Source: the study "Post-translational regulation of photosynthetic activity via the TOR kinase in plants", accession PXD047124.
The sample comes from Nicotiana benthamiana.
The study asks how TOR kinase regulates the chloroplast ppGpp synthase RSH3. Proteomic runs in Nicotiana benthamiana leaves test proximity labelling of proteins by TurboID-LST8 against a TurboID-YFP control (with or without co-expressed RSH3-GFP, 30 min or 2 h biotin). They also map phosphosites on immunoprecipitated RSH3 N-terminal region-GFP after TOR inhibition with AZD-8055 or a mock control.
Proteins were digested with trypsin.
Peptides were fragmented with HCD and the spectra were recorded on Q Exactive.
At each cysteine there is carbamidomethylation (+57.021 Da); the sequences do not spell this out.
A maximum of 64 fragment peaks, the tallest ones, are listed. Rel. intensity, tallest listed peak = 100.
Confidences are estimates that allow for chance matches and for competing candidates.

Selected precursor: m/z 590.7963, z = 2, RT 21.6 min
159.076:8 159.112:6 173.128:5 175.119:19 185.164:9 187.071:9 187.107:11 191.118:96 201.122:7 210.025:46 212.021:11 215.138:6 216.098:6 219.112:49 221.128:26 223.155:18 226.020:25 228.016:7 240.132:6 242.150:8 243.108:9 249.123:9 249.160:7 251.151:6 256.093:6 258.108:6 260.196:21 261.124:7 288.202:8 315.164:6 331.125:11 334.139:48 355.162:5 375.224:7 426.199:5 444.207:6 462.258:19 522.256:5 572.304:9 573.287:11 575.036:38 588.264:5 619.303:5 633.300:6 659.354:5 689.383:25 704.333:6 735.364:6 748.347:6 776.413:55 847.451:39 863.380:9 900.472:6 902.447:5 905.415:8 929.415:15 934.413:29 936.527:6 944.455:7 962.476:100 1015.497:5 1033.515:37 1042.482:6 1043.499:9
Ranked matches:
1. FADASVQSDIK - 99%
Monoisotopic mass: 1179.5772 Da
Error: +0.7 ppm
Matched intensity: 57%
Neutral mass: 1179.578 Da
Labelled peaks: 159.076: int AS, 159.112: int SV-CO, 187.071: int AD, 187.107: int SV, 191.118: a2, 216.098: int QS, 219.112: b2, 258.108: int ADA, 260.196: y2, 315.164: int SVQ, 331.125: int QSD, 334.139: b3, 375.224: y3, 444.207: int QSDI, 462.258: y4, 572.304: y5-H2O, 573.287: y5-NH3, 689.383: y6, 776.413: y7, 847.451: y8, 962.476: y9, 1015.497: y10-H2O, 1033.515: y10